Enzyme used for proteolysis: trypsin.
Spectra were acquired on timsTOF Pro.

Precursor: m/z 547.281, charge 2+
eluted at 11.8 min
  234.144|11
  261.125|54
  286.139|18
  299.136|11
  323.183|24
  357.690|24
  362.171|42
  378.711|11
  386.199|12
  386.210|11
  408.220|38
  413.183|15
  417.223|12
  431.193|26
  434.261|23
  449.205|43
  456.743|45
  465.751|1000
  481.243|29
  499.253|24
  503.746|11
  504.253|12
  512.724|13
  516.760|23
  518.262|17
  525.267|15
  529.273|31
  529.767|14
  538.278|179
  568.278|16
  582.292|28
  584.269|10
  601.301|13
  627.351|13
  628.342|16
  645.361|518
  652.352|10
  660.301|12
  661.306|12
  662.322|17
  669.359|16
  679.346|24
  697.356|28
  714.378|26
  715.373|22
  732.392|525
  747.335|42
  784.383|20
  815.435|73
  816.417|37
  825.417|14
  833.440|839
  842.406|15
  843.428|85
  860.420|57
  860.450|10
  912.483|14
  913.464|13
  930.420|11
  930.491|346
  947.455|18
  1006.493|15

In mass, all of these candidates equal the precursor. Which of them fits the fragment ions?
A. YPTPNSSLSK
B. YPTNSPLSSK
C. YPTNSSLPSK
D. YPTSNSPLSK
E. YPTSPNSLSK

Candidate E, YPTSPNSLSK.

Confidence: secure, 99%
Marked peaks:
- y9²⁺, 465.751
- y8, 833.440
- y7, 732.392
- y6, 645.361
- y9, 930.491
- prec-H2O²⁺, 538.278
- y8-H2O, 815.435
- b8, 860.420
- b2, 261.125
- y9-H2O²⁺, 456.743
- b4, 449.205
- b7, 747.335
- b3, 362.171
- y8-H2O²⁺, 408.220
- y8-NH3, 816.417
- b4-H2O, 431.193
- y7-H2O, 714.378
- y7-H2O²⁺, 357.690
- PNSLS internal, 499.253
- y6²⁺, 323.183
- y4, 434.261
- y7-NH3, 715.373
- b9, 947.455
- PTS internal, 286.139
- b8-H2O, 842.406
- y9-H2O, 912.483
- y9-NH3, 913.464
- y6-H2O, 627.351
- y8²⁺, 417.223
- b6, 660.301
- SPN internal, 299.136
- y2, 234.144
- b9-NH3, 930.420
- PTSPNS internal, 584.269